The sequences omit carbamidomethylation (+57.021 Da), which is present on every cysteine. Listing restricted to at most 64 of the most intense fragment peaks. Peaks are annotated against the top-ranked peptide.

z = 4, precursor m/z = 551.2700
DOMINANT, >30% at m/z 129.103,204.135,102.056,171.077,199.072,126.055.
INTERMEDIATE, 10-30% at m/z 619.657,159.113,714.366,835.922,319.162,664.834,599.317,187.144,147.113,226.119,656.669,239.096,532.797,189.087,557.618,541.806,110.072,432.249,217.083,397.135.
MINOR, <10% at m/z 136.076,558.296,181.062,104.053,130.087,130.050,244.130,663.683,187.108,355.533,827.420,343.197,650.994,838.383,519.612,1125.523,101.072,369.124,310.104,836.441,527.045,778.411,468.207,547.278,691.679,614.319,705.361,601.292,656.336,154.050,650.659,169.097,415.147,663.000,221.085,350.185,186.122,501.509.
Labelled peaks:
imm Q 101.072
a1 102.056
imm M 104.053
imm H 110.072
y1-H2O 129.103
y1-NH3 130.087
y1 147.113
y2-H2O 186.122
y2-NH3 187.108
a2 189.087
b2-H2O 199.072
y2 204.135
b2 217.083
int(DK) 244.130
y3 319.162
int(VDK) 343.197
b4-H2O 415.147
y4 432.249
y9-H2O(2+) 532.797
y9(2+) 541.806
y14(3+) 557.618
y10(2+) 599.317
y16(3+) 619.657
y11(2+) 664.834
y18(3+) 691.679
y12-H2O(2+) 705.361
y12(2+) 714.366
y13(2+) 778.411
y14-NH3(2+) 827.420
y14(2+) 835.922
Proposed peptides:
* ESESVDKVMDQKEHKLN[+0.9840]GK (90%)
Molecular formula: C91H152N26O35S; Calculated monoisotopic mass: 2201.0634 Da; Precursor mass error: -5.7 ppm; Measured neutral mass: 2201.051 Da

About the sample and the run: The sample is from Homo sapiens. The peptides result from digestion with trypsin. Fragment ions were generated by HCD.